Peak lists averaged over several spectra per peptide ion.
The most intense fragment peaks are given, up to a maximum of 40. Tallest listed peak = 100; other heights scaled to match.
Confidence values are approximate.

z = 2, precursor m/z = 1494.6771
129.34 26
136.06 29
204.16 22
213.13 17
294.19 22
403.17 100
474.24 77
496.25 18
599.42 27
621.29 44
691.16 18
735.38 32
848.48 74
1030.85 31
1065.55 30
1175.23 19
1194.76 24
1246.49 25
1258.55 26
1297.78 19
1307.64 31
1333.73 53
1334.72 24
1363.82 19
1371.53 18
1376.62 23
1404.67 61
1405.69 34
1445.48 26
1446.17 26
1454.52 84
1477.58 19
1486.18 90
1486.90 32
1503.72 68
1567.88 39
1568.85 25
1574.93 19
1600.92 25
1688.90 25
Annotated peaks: y2 +M[+15.9949]K 294.19, y10 1258.55, y11 +L 1371.53, y13 +PV 1567.88, b3-NH3 403.17, b4-NH3 474.24, b5-NH3 621.29, b6-NH3 735.38, b7-NH3 848.48, b11-NH3 1333.73, b12-NH3 1404.67, b14-NH3 1600.92, immonium Y 136.06, b11-NH3 13C 1334.72, b12-NH3 13C 1405.69, y13 13C 1568.85
Shortlist:
1. QQYAFNIFSHNAPVLENGYNEEEM[+15.9949]K (0.60)

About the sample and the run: The sample was prepared from Zea mays. The experiment used HCD for fragmentation. Expect fragment mass errors of up to 0.5 m/z.